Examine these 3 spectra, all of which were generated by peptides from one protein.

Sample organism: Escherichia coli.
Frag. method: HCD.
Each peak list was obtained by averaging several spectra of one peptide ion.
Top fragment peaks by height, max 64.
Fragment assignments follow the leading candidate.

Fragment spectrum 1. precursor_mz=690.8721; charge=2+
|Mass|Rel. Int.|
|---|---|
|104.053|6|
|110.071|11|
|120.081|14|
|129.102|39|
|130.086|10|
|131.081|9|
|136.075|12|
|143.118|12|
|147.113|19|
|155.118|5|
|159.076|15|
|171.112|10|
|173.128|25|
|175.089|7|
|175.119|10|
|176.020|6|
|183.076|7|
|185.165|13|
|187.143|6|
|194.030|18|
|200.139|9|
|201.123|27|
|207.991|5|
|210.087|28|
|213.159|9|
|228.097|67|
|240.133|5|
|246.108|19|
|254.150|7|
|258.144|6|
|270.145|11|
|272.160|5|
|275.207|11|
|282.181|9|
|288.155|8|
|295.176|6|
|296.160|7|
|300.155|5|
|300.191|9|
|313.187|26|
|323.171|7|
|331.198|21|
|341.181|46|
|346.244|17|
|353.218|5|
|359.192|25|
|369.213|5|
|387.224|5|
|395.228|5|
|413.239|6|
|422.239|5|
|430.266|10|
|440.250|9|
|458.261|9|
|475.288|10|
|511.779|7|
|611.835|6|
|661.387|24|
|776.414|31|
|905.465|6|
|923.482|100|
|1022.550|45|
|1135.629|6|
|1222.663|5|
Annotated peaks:
147.113,y1 +K
275.207,y2 +K
346.244,y3 +A
475.288,y4 +E
661.387,y6 +SV
331.198,y6^2+
776.414,y7 +D
923.482,y8 +F
1022.550,y9 +V
511.779,y9^2+
1135.629,y10 +L
1222.663,y11 +S
611.835,y11^2+
159.076,b2 +AS
246.108,b3 +S
359.192,b4 +L
458.261,b5 +V
129.102,y1-H2O
130.086,y1-NH3
905.465,y8-H2O
228.097,b3-H2O
341.181,b4-H2O
440.250,b5-H2O
131.081,a2
430.266,a5
173.128,internal SL-CO
185.165,internal LV-CO
200.139,internal AK
201.123,internal SL
213.159,internal LV
270.145,internal SSL-H2O
282.181,internal SLV-H2O
288.155,internal SSL
300.155,internal VEA
300.191,internal SLV
387.224,internal SSLV
120.081,immonium F
Match: ASSLVFDSVEAKK (confidence 0.99)

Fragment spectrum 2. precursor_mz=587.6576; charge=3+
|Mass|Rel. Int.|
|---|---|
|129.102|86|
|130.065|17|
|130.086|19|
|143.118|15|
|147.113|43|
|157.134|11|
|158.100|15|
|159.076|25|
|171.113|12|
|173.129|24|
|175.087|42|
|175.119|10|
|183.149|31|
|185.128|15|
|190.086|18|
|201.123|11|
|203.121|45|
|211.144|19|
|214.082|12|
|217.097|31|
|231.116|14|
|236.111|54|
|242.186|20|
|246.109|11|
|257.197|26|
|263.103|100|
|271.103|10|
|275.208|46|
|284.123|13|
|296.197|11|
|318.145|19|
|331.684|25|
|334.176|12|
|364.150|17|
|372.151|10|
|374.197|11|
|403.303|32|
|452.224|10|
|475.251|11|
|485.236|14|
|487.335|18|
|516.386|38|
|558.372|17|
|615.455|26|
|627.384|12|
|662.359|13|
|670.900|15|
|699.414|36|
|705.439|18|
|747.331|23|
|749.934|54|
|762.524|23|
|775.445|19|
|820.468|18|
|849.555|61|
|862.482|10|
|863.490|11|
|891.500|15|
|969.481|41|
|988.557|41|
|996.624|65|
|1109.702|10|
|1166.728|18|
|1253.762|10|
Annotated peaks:
147.113,y1 +K
275.208,y2 +K
403.303,y3 +K
516.386,y4 +L
615.455,y5 +V
762.524,y6 +F
849.555,y7 +S
996.624,y8 +F
1109.702,y9 +L
1166.728,y10 +G
1253.762,y11 +S
627.384,y11^2+
670.900,y12^2+ +S
699.414,y13^2+ +G
749.934,y14^2+ +T
263.103,b2 +DF
364.150,b3 +T
129.102,y1-H2O
130.086,y1-NH3
257.197,y2-H2O
747.331,b8-H2O
143.118,internal GL-CO
159.076,internal TG
171.113,internal GL
242.186,internal LK
246.109,internal TGS
334.176,internal SFV
Match: DFTGSSGLFSFVLKKK (confidence 0.99)

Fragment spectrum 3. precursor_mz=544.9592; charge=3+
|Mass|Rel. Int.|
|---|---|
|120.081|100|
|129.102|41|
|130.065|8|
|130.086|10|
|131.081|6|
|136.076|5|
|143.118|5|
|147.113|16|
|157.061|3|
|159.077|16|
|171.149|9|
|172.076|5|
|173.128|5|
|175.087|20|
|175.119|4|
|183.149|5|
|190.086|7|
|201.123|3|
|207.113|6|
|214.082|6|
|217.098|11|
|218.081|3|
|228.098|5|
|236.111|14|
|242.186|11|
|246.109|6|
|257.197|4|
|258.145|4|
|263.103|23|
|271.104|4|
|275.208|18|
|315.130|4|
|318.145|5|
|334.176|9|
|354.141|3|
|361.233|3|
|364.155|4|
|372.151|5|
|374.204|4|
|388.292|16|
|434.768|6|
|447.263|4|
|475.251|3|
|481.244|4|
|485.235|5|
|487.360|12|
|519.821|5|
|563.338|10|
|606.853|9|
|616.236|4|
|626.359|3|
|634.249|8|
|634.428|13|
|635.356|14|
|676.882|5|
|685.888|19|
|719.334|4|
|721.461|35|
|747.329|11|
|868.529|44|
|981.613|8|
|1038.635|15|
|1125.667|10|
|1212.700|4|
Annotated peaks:
147.113,y1 +K
275.208,y2 +K
388.292,y3 +L
487.360,y4 +V
634.428,y5 +F
721.461,y6 +S
361.233,y6^2+
868.529,y7 +F
434.768,y7^2+
981.613,y8 +L
1038.635,y9 +G
519.821,y9^2+
1125.667,y10 +S
563.338,y10^2+
1212.700,y11 +S
606.853,y11^2+
685.888,y13^2+ +TG
263.103,b2 +DF
129.102,y1-H2O
130.086,y1-NH3
257.197,y2-H2O
626.359,y12-H2O^2+
676.882,y13-H2O^2+
634.249,b7-H2O
747.329,b8-H2O
131.081,internal TG-CO
159.077,internal TG
228.098,internal TGS-H2O
242.186,internal LK
246.109,internal TGS
258.145,internal SGL
334.176,internal SFV
447.263,internal SFVL
481.244,internal FSFV
120.081,immonium F
Match: DFTGSSGLFSFVLKK (confidence 0.99)

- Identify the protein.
  Cystathionine beta-lyase MetC (metC, P06721).

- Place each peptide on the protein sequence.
  ASSLVFDSVEAKK (31-43), DFTGSSGLFSFVLKK (303-317), DFTGSSGLFSFVLKKK (303-318).

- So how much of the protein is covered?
  The coverage comes to 29 of 395 residues, or 7%.